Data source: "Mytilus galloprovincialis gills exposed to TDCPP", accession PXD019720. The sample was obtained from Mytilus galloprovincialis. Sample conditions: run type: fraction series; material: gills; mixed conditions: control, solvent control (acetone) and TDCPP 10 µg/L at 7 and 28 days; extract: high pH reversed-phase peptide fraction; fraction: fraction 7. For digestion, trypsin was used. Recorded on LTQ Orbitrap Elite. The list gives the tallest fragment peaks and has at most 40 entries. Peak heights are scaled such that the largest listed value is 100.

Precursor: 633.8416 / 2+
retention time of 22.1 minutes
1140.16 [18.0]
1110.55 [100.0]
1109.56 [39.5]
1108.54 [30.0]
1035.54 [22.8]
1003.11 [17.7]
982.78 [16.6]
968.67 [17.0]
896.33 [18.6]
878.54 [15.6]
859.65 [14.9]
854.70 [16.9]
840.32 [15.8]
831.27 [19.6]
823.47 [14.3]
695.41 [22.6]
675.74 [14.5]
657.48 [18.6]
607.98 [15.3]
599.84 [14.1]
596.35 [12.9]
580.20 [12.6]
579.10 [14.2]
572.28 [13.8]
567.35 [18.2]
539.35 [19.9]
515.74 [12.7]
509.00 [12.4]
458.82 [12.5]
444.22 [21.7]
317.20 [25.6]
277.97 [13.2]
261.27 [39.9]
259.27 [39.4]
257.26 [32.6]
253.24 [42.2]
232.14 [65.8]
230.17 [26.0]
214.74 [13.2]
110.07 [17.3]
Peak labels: 232.14 y2 +GR | 444.22 y4 +PD | 572.28 y5 +Q | 317.20 b1 +(tmt)-S | 567.35 b3 +LH | 695.41 b4 +Q | 823.47 b5 +Q | 1035.54 b7 +PD | 539.35 a3 | 110.07 Imm-H | 230.17 tag ion
First choice: (tmt)-SLHQQPDGR (firm)
Elemental formula: C50[13C]4H88N17[15N]O17
Share of listed intensity explained: 29%
Bonds covered: 5 of 8
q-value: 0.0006
Organism: Mytilus galloprovincialis
Neutral mass: 1265.669 Da
Order not fixed by the main ion series: L2-H3, P6-D7, G8-R9